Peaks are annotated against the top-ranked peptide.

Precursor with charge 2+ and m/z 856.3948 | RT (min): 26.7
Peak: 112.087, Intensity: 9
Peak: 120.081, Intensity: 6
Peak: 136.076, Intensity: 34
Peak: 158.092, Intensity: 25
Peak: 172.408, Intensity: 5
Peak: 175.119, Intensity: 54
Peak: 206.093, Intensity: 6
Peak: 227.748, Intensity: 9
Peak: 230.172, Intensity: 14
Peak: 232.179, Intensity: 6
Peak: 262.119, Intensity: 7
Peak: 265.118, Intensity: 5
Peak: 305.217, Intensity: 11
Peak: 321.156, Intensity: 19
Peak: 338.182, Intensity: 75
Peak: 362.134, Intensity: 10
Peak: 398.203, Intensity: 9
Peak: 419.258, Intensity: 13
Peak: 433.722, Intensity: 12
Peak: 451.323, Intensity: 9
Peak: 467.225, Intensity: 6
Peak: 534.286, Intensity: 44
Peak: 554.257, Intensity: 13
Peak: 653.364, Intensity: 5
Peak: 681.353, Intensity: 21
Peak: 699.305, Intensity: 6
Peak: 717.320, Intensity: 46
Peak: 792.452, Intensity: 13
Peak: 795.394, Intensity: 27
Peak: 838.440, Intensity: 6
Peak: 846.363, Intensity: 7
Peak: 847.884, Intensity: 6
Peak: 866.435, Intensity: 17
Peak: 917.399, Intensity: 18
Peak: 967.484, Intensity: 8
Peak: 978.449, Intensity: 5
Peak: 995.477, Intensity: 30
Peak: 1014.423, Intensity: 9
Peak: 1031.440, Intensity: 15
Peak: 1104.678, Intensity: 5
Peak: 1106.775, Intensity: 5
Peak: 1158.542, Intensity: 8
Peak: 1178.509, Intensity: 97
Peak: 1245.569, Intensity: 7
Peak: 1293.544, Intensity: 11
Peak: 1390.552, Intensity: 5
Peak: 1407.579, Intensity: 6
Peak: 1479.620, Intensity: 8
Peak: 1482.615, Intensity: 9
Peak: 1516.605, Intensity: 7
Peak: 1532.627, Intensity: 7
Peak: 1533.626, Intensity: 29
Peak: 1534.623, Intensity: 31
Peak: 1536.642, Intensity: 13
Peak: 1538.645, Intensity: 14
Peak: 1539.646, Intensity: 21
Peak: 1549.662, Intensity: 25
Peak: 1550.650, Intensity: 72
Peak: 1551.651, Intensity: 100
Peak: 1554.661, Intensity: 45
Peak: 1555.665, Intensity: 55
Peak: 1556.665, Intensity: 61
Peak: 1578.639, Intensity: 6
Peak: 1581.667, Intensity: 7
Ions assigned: 175.12: y1 +R; 338.18: y2 +Y; 467.23: y3 +E; 554.26: y4 +S; 717.32: y5 +Y; 846.36: y6 +E; 917.40: y7 +A; 1031.44: y8 +N; 1178.51: y9 +F; 1293.54: y10 +D; 419.26: b1 +[TMTpro]-N; 534.29: b2 +D; 681.35: b3 +F; 795.39: b4 +N; 866.44: b5 +A; 995.48: b6 +E; 1158.54: b7 +Y; 1245.57: b8 +S; 158.09: y1-NH3; 321.16: y2-NH3; 699.31: y5-H2O; 1014.42: y8-NH3; 978.45: b6-NH3; 653.36: a3; 838.44: a5; 967.48: a6; 847.88: parent-NH3++; 262.12: internal FN; 112.09: immonium R-NH3; 120.08: immonium F; 136.08: immonium Y; 305.22: intact tag
Possible peptides: {"[TMTpro]-NDFNAEYSEYR": "99%"}
Modified residues: a TMTpro tag on the N-terminus
Elemental formula: C69[13C]7H107N17[15N]2O26
Calculated monoisotopic mass: 1710.7810 Da
Error: -3.5 ppm
Matched intensity: 51%
Observed mass: 1710.775 Da

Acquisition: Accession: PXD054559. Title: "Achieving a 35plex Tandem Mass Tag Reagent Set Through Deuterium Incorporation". The sample was prepared from Homo sapiens. Sample details: material: cells. Proteins were digested with trypsin. Dissociation method: HCD.